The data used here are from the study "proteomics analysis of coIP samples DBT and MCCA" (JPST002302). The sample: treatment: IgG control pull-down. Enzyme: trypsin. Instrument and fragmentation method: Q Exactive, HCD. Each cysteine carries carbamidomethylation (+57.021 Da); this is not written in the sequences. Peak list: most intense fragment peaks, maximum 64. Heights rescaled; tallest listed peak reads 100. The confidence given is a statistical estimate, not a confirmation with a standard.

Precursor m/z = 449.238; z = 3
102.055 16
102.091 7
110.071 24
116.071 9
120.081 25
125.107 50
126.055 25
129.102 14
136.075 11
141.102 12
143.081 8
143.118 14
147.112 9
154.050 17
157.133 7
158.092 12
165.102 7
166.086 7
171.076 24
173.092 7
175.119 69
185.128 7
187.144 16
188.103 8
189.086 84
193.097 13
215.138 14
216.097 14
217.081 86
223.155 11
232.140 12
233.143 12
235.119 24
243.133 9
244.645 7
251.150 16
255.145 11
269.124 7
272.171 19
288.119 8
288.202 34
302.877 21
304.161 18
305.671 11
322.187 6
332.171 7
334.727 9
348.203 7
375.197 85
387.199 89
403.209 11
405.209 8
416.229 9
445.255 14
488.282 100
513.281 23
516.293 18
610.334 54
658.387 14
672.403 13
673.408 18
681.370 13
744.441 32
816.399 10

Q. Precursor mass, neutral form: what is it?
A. Computed: 1344.692 Da. Method: (m/z − 1.00728) × 3.

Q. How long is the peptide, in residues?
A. Residue count: 12.

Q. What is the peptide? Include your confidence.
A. NTIEETGILAER
Confidence: 99%

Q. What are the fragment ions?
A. y1 = 175.119 | y2 = 304.161 | y3 = 375.197 | y3++ = 188.103 | y4 = 488.282 | y4++ = 244.645 | y6 = 658.387 | b2 = 216.097 | y1-NH3 = 158.092 | internal ETG = 288.119 | E immonium = 102.055

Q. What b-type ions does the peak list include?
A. b2.

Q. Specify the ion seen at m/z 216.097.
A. m/z 216.097 is assigned as b2, that is, the first 2 residues (NT), charge 1+.

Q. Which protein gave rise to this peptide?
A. Laminin subunit gamma-1 (Lamc1, P02468), residues 1120 to 1131.